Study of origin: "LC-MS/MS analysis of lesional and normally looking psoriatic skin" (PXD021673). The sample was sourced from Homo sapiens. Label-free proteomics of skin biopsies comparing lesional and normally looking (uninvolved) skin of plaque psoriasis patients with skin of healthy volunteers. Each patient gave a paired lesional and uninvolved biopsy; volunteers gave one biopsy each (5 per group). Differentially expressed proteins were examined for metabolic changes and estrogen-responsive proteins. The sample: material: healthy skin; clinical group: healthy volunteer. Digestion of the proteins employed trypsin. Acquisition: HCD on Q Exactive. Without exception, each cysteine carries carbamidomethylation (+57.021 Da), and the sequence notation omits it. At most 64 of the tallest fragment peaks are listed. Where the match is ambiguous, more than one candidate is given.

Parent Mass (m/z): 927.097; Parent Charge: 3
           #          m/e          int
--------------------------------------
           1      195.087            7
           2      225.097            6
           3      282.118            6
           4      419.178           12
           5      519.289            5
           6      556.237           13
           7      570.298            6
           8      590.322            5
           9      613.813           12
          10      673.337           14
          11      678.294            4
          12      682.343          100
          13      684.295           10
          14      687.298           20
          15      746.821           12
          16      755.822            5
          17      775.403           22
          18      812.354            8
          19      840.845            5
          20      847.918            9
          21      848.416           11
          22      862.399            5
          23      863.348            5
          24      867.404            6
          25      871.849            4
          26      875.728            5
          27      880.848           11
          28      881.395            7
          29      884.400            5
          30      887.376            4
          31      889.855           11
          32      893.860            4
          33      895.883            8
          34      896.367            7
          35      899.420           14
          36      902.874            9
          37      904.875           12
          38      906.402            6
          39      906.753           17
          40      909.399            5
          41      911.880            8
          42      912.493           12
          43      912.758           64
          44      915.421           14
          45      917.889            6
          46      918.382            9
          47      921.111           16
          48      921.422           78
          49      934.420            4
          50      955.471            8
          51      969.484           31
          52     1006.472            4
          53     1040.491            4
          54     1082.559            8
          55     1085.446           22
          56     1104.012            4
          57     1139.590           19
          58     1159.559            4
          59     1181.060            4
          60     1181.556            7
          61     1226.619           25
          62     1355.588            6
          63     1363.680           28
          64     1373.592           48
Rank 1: HGSHHQQSADSSR[Deamidated]HSGIGHGQASSAVR (highly likely, 90%)
Intensity explained: 55%
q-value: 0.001
From protein: Filaggrin (FLG, P20930)
Protein's organism: Homo sapiens
Observed mass: 2778.269 Da
Assigned peaks: y5 = 519.289; y6 = 590.322; y8 = 775.403; y10 = 969.484; y11 = 1082.559; y12 = 1139.590; y12^2+ = 570.298; y13 = 1226.619; y13^2+ = 613.813; y14 = 1363.680; y14^2+ = 682.343; y17^2+ = 847.918; y23^2+ = 1181.060; y25^3+ = 862.399; b2 = 195.087; b3 = 282.118; b4 = 419.178; b5 = 556.237; b6 = 684.295; b7 = 812.354; b10 = 1085.446; y14-H2O^2+ = 673.337; y22-NH3^2+ = 1104.012; b16-NH3^2+ = 840.845; parent-NH3^3+ = 921.422; int SH = 225.097; y17^2+ isotope = 848.416; y23^2+ isotope = 1181.556